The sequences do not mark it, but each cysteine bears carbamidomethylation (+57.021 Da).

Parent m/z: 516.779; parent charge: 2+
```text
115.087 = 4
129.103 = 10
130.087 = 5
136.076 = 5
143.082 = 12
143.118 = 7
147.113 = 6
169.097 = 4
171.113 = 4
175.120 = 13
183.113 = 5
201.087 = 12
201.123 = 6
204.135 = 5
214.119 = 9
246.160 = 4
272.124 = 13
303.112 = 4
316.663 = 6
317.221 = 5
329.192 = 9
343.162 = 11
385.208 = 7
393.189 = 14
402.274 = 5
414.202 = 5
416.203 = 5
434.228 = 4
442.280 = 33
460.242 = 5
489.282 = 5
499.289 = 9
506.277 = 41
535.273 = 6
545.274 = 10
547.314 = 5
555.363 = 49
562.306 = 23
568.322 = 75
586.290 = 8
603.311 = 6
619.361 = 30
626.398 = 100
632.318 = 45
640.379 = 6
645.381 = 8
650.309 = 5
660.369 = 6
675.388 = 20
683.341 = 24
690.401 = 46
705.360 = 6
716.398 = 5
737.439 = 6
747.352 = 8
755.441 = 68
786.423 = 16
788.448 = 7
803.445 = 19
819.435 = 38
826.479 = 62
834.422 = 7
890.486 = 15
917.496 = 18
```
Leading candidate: AAAEAILAM(ox)R (prob. 99%)
PTMs: oxidation on M9
Molecular formula: C43H77N13O14S
Calculated monoisotopic mass: 1031.5434 Da
Intensity explained: 56%
Backbone bonds with an ion: 7 of 9
Precursor neutral mass: 1031.543 Da
Peak labels: 115.087 -> a2, 143.082 -> b2, 175.120 -> y1, 214.119 -> b3, 272.124 -> int AAE, 329.192 -> y3-CH4SO, 343.162 -> b4, 385.208 -> int AEAI, 393.189 -> y3, 414.202 -> b5, 442.280 -> y4-CH4SO, 506.277 -> y4, 555.363 -> y5-CH4SO, 619.361 -> y5, 626.398 -> y6-CH4SO, 690.401 -> y6, 755.441 -> y7-CH4SO, 819.435 -> y7, 826.479 -> y8-CH4SO, 890.486 -> y8

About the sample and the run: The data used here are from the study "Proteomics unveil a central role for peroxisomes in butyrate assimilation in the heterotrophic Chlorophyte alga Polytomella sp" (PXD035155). The sample material stems from Polytomella sp. SAG 198.80. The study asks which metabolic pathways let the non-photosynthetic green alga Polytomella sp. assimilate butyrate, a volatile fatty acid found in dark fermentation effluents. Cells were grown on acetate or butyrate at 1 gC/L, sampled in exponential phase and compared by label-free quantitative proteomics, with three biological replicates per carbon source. Cleaved with trypsin. Analysis was carried out on Q Exactive HF.